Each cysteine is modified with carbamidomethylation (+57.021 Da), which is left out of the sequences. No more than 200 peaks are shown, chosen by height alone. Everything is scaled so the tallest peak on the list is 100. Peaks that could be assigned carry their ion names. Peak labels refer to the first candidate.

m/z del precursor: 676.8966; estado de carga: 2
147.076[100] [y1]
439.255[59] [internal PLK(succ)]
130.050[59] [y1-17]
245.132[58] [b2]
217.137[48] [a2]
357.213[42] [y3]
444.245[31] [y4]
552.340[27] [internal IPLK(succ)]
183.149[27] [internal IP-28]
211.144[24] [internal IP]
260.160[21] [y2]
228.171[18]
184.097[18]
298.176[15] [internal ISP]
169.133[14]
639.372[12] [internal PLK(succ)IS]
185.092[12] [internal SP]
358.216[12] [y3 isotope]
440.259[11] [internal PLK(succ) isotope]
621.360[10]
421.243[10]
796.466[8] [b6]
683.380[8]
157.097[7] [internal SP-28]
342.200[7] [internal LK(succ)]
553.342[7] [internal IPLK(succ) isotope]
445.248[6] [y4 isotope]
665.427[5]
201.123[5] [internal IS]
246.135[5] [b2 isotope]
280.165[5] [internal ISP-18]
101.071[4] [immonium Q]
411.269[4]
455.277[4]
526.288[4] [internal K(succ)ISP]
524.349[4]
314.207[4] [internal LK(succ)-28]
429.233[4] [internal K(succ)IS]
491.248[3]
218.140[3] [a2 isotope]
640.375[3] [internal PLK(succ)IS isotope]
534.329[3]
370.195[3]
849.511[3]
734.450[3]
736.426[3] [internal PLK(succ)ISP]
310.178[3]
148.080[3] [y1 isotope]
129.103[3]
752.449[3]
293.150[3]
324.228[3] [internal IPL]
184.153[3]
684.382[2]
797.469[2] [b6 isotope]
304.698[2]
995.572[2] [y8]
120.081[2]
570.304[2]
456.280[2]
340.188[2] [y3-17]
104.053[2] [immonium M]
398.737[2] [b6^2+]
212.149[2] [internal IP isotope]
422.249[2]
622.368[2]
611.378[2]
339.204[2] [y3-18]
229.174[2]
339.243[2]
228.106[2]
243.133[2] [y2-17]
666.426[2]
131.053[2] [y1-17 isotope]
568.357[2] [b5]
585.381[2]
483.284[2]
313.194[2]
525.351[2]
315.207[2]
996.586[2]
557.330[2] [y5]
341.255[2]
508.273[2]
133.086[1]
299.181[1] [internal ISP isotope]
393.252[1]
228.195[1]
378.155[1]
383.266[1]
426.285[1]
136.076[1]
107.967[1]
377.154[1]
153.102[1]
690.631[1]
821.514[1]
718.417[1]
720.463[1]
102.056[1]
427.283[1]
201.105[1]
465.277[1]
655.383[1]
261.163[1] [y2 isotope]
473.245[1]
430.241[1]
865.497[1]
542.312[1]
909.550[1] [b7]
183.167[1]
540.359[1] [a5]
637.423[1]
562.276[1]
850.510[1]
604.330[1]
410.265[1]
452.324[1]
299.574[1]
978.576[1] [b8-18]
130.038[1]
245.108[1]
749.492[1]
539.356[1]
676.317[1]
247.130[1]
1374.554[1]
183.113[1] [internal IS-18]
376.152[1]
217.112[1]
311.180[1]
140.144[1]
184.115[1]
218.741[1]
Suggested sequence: IMIPLK(succ)ISPLQ
Confidence: near certain
Not ruled out: none found
Mods: succinylation on K6 | Elemental formula: C63H109N13O17S | Bond coverage: 8 of 10 | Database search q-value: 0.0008 | Taxon: Mus musculus | Measured neutral mass: 1351.779 Da

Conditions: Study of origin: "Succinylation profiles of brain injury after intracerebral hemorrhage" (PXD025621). Species sampled: Mus musculus. The study asks how lysine succinylation of brain proteins changes after intracerebral hemorrhage in mice. Hemorrhage was induced by collagenase injection into the left striatum, with saline-injected sham controls. Brain tissue was taken 3 days later for label-free quantitative succinylproteomics, with three biological replicates per group. Conditions of this sample: strain: C57BL/6; material: brain tissue; treatment: sham (saline injection); time: 3 days after surgery; extract: succinyllysine-enriched peptides. Cleavage enzyme: trypsin. Data were collected with HCD fragmentation on Q Exactive HF.